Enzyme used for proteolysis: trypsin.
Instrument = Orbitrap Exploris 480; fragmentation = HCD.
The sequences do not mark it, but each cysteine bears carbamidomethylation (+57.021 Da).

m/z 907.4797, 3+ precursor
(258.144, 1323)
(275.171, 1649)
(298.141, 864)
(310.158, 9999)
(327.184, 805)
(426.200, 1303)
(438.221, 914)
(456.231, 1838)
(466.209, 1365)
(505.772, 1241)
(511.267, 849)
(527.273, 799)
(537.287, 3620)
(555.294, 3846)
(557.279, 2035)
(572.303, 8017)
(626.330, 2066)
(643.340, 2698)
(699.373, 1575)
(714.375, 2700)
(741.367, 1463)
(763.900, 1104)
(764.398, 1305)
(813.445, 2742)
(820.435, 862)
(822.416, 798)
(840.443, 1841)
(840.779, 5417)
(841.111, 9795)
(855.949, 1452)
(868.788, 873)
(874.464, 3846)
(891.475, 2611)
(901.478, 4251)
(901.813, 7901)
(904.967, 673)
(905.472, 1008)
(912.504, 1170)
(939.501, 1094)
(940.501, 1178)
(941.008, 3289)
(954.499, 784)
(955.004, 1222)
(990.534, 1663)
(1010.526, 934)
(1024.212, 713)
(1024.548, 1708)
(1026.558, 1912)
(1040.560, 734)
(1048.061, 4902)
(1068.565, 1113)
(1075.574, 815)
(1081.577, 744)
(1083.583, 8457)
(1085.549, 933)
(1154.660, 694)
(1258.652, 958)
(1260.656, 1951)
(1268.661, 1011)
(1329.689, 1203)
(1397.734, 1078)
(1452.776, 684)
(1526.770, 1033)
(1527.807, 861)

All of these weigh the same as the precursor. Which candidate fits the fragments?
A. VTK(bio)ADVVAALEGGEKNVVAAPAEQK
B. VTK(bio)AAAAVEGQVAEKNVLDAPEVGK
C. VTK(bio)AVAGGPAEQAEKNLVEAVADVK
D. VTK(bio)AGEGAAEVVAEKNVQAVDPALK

(A)
Matching the b and y ions to the spectrum gives 30 for A, 6 for B, 5 for C and 7 for D.

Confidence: probable
Fragment assignments: {"841.111": "y23^3+i", "1083.583": "y22^2", "572.303": "y5", "901.813": "prec-NH3^3", "840.779": "y23^3", "1048.061": "y21^2", "901.478": "prec-H2O^3", "555.294": "b3", "874.464": "y24^3", "537.287": "b3-H2O", "941.008": "y19^2", "813.445": "y8", "714.375": "y7", "643.340": "y6", "891.475": "y18^2", "626.330": "b4", "1260.656": "y23^2", "1026.558": "y10", "840.443": "b6", "456.231": "internal TK(bio)", "990.534": "y20^2", "275.171": "y2", "699.373": "y14^2", "741.367": "b5", "855.949": "y17^2", "258.144": "y2-NH3", "764.398": "y15^2+i", "426.200": "internal PAEQ", "505.772": "b8^2", "955.004": "b17^2+i", "940.501": "b7+i", "912.504": "y9", "763.900": "y15^2", "939.501": "b7", "1397.734": "y14", "1526.770": "y15", "905.472": "b16^2+i", "1010.526": "b8", "298.141": "internal PAE", "820.435": "y16^2", "822.416": "b6-H2O", "954.499": "b17^2", "1081.577": "b9", "1154.660": "y11", "904.967": "b16^2"}